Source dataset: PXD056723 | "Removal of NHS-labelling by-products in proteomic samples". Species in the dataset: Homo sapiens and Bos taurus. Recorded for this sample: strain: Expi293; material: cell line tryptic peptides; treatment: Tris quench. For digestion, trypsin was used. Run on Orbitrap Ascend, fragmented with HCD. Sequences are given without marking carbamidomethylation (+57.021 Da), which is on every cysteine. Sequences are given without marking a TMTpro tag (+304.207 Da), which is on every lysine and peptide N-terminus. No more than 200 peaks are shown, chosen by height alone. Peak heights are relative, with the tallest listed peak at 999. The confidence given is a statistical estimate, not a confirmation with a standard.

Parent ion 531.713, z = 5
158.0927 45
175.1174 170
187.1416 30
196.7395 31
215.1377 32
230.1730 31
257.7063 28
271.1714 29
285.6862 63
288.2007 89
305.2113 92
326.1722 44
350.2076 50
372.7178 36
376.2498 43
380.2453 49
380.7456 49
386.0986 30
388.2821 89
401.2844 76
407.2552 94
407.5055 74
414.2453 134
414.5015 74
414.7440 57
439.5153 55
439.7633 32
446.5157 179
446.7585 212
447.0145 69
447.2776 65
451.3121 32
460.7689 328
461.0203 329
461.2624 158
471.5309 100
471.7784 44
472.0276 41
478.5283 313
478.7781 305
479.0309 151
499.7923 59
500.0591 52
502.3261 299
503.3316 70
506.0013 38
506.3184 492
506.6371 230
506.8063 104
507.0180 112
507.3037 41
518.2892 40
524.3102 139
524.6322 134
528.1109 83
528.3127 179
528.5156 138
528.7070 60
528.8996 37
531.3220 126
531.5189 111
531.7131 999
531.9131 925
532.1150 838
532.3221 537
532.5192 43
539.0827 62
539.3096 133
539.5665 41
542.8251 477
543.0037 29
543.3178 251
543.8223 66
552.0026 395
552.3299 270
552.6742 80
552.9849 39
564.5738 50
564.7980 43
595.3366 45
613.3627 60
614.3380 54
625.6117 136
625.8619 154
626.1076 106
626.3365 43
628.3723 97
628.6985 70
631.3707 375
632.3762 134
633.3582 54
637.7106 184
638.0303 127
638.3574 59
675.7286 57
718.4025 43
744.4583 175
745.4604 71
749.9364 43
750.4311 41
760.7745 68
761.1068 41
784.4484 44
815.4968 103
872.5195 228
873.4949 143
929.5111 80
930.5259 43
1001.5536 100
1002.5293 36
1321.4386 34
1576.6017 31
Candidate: AAVGRPLDKHEGALETLLR
Probability: 0.99
Modifications: only the fixed ones
Elemental formula: C105[13C]14H202N30[15N]4O33
Calculated mass: 2653.5525 Da
Matched intensity: 49%
Bonds covered: 14 of 18
Protein: Programmed cell death 6-interacting protein (PDCD6IP, Q8WUM4)
Precursor neutral mass: 2653.529 Da
Residues the ladder does not order: V3-R5, P6-D8
Assigned peaks: y1-17 (158.09); y1 (175.12); y2-17 (271.17); y2 (288.20); intact tag (305.21); internal PLD (326.17); b1 (376.25); b5(2+) (380.25); y3 (401.28); b2 (447.28); y4 (502.33); y4 isotope (503.33); b9(3+) (506.32); y11(3+) (524.31); precursor-18(5+) (528.11); precursor-17(5+) (528.31); precursor-17(5+) isotope (528.52); precursor(5+) (531.71); precursor(5+) isotope (531.91); precursor(5+) 2nd isotope (532.12); b8(2+) (542.83); b10(3+) (552.00); y5-18 (613.36); y5-17 (614.34); y5 (631.37); y5 isotope (632.38); b13(3+) (637.71); b15(3+) (718.40); y6 (744.46); y6 isotope (745.46); y7 (815.50); y8 (872.52); y9 (1001.55)